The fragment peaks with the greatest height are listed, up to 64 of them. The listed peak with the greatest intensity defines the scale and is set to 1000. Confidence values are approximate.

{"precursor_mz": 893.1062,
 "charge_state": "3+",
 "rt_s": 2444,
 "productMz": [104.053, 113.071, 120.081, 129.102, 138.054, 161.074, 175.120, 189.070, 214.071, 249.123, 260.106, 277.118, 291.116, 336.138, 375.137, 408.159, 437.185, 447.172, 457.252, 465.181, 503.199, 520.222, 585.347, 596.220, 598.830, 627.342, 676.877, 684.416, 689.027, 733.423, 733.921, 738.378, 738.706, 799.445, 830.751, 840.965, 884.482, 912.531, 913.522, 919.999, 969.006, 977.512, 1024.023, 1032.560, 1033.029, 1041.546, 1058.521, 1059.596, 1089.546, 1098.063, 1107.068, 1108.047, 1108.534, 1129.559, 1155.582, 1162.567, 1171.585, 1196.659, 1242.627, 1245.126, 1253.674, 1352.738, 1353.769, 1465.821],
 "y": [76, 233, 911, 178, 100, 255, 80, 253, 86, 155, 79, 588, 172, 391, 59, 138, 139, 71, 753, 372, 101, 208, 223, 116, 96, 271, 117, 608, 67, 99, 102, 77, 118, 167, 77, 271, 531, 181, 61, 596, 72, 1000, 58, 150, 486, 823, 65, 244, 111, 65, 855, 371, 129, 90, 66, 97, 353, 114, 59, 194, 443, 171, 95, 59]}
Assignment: GMFEMQDASSQLVGHFLDVKPGQR (confidence 99%)
Precursor error: +6.7 ppm | Intensity explained: 83% | Backbone bonds with an ion: 19 of 23 | Species: Cellulophaga lytica | Neutral mass: 2676.297 Da | Order not shown by the fragments: G1-M2, S10-Q11, P21-Q23
Identified fragments: 977.51 -> y18++, 120.08 -> immonium F, 1107.07 -> y20++, 1041.55 -> y19++, 457.25 -> y4, 684.42 -> y6, 920.00 -> y17++, 277.12 -> int FE, 884.48 -> y16++, 1033.03 -> y19-NH3++, 1253.67 -> y11, 336.14 -> b3, 465.18 -> b4, 1171.59 -> y21++, 840.97 -> y15++, 627.34 -> y11++, 161.07 -> a2, 189.07 -> b2, 1059.60 -> y9, 585.35 -> y5, 1245.13 -> y22++, 912.53 -> y8, 1352.74 -> y12, 799.45 -> y7, 249.12 -> int FE-CO, 437.19 -> a4, 408.16 -> int MFE, 676.88 -> y12++, 596.22 -> b5, 1196.66 -> y10, 733.92 -> y13++ 13C, 733.42 -> y13++, 1162.57 -> y21-H2O++, 598.83 -> y10++, 175.12 -> y1, 260.11 -> int MQ, 104.05 -> immonium M, 969.01 -> y18-NH3++, 447.17 -> b4-H2O, 1098.06 -> y20-H2O++, 375.14 -> int MQD, 1465.82 -> y13

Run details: The study's record names Cellulophaga lytica and Pseudosulfitobacter pseudonitzschiae. Sample details: material: cells from agar colonies; medium: RMAR agar (1.2% agar). Peptides were generated by digestion with trypsin. Note that the data were acquired on Orbitrap Exploris 480 with HCD fragmentation.